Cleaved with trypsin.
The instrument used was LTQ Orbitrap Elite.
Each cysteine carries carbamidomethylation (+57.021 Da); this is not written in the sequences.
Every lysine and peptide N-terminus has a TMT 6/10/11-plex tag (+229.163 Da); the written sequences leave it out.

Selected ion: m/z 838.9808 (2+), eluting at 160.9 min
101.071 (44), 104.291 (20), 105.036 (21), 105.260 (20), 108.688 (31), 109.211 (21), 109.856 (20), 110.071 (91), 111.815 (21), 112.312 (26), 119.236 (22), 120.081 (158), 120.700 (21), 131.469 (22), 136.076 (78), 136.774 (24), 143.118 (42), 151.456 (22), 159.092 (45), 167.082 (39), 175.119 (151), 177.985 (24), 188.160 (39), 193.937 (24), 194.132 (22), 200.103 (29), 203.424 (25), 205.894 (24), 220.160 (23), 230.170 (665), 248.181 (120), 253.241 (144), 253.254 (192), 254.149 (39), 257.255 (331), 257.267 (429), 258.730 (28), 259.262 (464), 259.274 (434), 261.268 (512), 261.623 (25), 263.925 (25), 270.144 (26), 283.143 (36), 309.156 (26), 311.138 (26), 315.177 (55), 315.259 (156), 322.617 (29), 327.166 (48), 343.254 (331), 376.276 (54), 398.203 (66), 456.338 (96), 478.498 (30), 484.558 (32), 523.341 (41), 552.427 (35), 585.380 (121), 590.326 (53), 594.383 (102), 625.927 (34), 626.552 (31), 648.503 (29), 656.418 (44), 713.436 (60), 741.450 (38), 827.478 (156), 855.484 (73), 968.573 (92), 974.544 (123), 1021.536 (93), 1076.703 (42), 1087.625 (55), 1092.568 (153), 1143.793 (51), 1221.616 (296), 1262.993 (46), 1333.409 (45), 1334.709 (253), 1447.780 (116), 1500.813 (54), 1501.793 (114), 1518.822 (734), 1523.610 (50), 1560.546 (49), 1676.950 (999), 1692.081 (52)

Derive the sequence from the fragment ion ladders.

From precursor m/z 838.9808 and charge 2+, the neutral mass comes to 1675.947 Da.

Here is the y series, read from the C-terminus and starting from water plus a proton (19.018):
y1 175.119: +156.101 = R
y? 590.326: +415.207 = a gap (residues unknown)
y? 1021.536: +431.210 = a gap (residues unknown)
y? 1092.568: +71.032 = A
y? 1221.616: +129.048 = E
y? 1334.709: +113.093 = L/I
Subtract the last y ion from the whole peptide (MH+): 342.25 = L/I with the terminal +229.16

b series, reading in from the N-terminus, initial value a proton (1.007):
b1 343.254: +342.247 = L/I with the terminal +229.16
b2 456.338: +113.084 = L/I
b3 585.380: +129.042 = E
b4 656.418: +71.038 = A
b5 713.436: +57.018 = G
b6 827.478: +114.042 = N
b7 974.544: +147.066 = F
b8 1087.625: +113.081 = L/I

Together the steps give LLEAGNFL[415.207 Da]R, with each open stretch written as its mass. Leu and Ile weigh the same, so both are written L.

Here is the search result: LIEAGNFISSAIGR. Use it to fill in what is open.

Gap 415.207 -> SSAIG (415.207)
Calculated mass 1675.946 Da; observed 1675.947 Da.

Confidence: very high
Fragment annotation: 120.08 = Imm-F, 175.12 = y1, 230.17 = intact tag, 315.26 = a1, 343.25 = b1, 456.34 = b2, 585.38 = b3, 590.33 = y6, 656.42 = b4, 713.44 = b5, 827.48 = b6, 974.54 = b7, 1021.54 = y10, 1087.63 = b8, 1092.57 = y11, 1221.62 = y12, 1334.71 = y13, 1676.95 = parent